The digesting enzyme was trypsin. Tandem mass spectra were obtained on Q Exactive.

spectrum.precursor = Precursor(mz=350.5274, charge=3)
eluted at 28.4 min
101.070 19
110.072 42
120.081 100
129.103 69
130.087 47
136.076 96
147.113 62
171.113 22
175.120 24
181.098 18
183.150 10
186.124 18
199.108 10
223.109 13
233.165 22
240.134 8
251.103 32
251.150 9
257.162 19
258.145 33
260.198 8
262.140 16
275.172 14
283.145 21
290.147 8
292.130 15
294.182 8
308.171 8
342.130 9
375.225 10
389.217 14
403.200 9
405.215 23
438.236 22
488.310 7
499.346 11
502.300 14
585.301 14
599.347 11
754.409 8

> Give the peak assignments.
147.113 is y1 +K, 260.198 is y2 +L, 754.409 is y6, 199.108 is b2 +TP, 129.103 is y1-H2O, 130.087 is y1-NH3, 181.098 is b2-H2O, 171.113 is a2, 342.130 is int. PED, 110.072 is Imm-H

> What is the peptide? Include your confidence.
TPPEDLHLK [95%]